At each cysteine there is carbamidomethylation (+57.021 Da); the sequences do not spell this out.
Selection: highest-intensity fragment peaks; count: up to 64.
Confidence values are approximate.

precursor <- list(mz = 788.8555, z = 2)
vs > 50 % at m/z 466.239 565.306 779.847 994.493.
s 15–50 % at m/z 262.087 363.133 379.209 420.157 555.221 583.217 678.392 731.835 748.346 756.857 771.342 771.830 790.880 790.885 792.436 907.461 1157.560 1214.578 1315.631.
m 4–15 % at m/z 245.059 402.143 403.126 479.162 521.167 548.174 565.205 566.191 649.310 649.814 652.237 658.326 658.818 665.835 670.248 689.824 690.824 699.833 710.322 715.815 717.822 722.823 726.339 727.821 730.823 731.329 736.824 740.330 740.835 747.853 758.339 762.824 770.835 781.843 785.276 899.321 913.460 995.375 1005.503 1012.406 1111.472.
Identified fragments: 245.059 b2-NH3+; 262.087 b2+; 363.133 b3+; 379.209 y3+; 402.143 b4-H2O+; 403.126 b4-NH3+; 420.157 b4+; 466.239 y4+; 555.221 a5+; 565.205 b5-H2O+; 565.306 y5+; 566.191 b5-NH3+; 583.217 b5+; 649.310 y12-H2O++; 649.814 y12-H2O++ iso1; 652.237 b6-H2O+; 670.248 b6+; 678.392 y6+; 699.833 y13-CH4SO++; 722.823 y13-H2O++; 731.835 y13++; 756.857 precursor-CH4SO++; 779.847 precursor-H2O++; 785.276 b7+; 792.436 y7+; 899.321 b8+; 907.461 y8+; 994.493 y9+; 995.375 b9-NH3+; 1012.406 b9+; 1111.472 b10+; 1157.560 y10+; 1214.578 y11+; 1315.631 y12+
Peptide call: NM[+15.9949]TGYSDNLVSGFR (prob. 99%)
Mods: oxidation on M2
Theoretical neutral mass: 1575.6988 Da
Matched intensity: 76%
Bond coverage: 11 of 13
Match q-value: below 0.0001
Protein: TonB-linked outer membrane protein, SusC/RagA family (SAMN02927916_3564, A0ABY0M307)
Position in protein: 431-444
Observed mass: 1575.696 Da

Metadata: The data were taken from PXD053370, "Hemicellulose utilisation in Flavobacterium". Organism: Flavobacterium sp. F52. Conditions of this sample: material: whole cells; medium: minimal A medium with glucose. Proteolytic enzyme: trypsin. Acquisition was done on Orbitrap Fusion.